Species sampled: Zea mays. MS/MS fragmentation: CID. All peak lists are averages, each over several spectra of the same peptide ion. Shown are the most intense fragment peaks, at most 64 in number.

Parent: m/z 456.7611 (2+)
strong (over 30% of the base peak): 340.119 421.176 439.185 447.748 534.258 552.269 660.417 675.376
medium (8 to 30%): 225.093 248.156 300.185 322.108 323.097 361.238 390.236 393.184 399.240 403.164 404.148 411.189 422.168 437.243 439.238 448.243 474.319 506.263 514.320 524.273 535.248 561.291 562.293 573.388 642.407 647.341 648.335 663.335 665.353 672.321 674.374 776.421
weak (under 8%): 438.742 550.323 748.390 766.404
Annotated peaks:
248.16,y2 +TK
361.24,y3 +I
474.32,y4 +I
573.39,y5 +V
660.42,y6 +S
399.24,y7++ +H
340.12,b3 +N(deam)HS
439.19,b4 +V
552.27,b5 +I
665.35,b6 +I
766.40,b7 +T
642.41,y6-H2O
390.24,y7-H2O++
322.11,b3-H2O
323.10,b3-NH3
421.18,b4-H2O
534.26,b5-H2O
535.25,b5-NH3
647.34,b6-H2O
748.39,b7-H2O
225.09,a2
411.19,a4
524.27,a5
447.75,precursor-H2O++
448.24,precursor-NH3++
300.19,int SVI
437.24,int HSVI
648.34,b6-H2O M+1
Best candidate: N(deam)HSVIITK (prob. 0.99)
PTMs: deamidation on N1
Monoisotopic mass: 911.5076 Da
Cleavages seen: 7 of 7
From protein: Caffeic acid 3-O-methyltransferase (COMT, Q06509)
Order not fixed by the main ion series: none